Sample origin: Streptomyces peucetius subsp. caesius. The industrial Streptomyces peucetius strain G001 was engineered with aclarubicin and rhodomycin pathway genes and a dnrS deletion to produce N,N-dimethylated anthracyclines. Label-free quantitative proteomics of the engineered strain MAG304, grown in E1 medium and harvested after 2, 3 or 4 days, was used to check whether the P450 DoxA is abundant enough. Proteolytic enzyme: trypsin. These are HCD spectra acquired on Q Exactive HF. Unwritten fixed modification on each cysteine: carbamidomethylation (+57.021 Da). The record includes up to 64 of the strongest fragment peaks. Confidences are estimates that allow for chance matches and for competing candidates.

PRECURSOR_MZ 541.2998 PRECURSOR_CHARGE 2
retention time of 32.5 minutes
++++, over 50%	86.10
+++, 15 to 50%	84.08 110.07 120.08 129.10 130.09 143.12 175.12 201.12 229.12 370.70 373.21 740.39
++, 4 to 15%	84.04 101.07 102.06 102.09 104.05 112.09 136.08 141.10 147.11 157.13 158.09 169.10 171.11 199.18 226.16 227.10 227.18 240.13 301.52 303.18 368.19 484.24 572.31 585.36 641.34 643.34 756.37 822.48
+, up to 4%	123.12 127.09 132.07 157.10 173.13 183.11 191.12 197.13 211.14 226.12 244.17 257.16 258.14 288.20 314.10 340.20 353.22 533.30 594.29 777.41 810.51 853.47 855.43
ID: IDLPAAQPEK
Chance of being right: 0.99
Chemical formula: C48H80N12O16 | Calculated mass: 1080.5815 Da | Mass error: +3.3 ppm | Matched intensity: 64% | Bond coverage: 6 of 9 | Protein: Elongation factor 4 (lepA, A0ABY6I518) | Organism: Streptomyces peucetius | Order not shown by the fragments: I1-D2, A6-Q7, P8-E9
Peak identities: 86.10 -> immonium L/I, 129.10 -> y1-H2O, 740.39 -> y7, 229.12 -> b2, 373.21 -> y3, 370.70 -> y7^2, 84.08 -> immonium K-NH3, 201.12 -> a2, 130.09 -> y1-NH3, 147.11 -> y1, 368.19 -> PAAQ internal, 643.34 -> y6, 169.10 -> PA internal, 240.13 -> PAA internal, 141.10 -> PA-CO internal, 84.04 -> immonium E-H2O, 101.07 -> immonium Q, 572.31 -> y5, 227.10 -> PE internal, 102.06 -> immonium E, 484.24 -> y4-NH3, 258.14 -> y2-H2O, 211.14 -> LP internal, 353.22 -> LPAA internal, 226.12 -> QP internal, 594.29 -> PAAQPE internal